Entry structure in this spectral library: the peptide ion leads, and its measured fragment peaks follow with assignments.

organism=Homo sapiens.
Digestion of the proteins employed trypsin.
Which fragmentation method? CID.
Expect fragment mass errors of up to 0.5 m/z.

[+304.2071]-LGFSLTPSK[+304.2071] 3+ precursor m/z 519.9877
238.20[1]
281.13[5]
282.18[6]
300.11[2]
305.26[1]
309.41[4]
317.80[4]
318.38[100] [y3 2+]
346.17[1]
359.81[2]
363.29[1]
368.35[2]
368.83[12] [y4 2+]
369.46[3]
402.19[1]
402.85[13] [b5-H2O 2+]
403.41[3]
411.73[10] [b5 2+]
412.29[3]
416.24[5]
422.39[1]
424.81[1]
434.27[1]
439.32[3]
440.44[3]
448.29[5]
448.92[2]
450.47[1]
451.34[11] [y1]
452.31[2] [y1 isotope]
453.29[4] [b6-H2O 2+]
453.94[2]
461.10[1]
461.82[7]
462.33[93] [b6 2+]
462.89[37]
475.42[1]
476.34[1]
481.72[1]
484.17[4]
485.32[1]
487.84[1]
488.40[2]
492.71[2]
493.40[1]
499.35[4]
501.74[3]
502.31[13]
503.34[13]
504.20[10]
505.26[2]
505.73[1]
507.94[8]
508.38[11]
510.80[2] [b7 2+]
511.34[3]
514.12[24] [prec-H2O 3+]
538.42[14] [y2]
539.36[2] [y2 isotope]
548.31[2]
554.30[2] [b8 2+]
554.91[3]
617.40[3] [y3-H2O]
622.40[3] [b3]
623.36[1] [b3 isotope]
632.93[2]
634.47[5]
635.03[2]
635.44[74] [y3]
636.41[17] [y3 isotope]
691.45[4] [b4-H2O]
709.42[5] [b4]
710.39[2] [b4 isotope]
736.43[2] [y4]
822.53[12] [b5]
823.56[4] [b5 isotope]
922.59[2]
923.56[38] [b6]
924.54[16] [b6 isotope]
925.57[1]
Confidence: 99%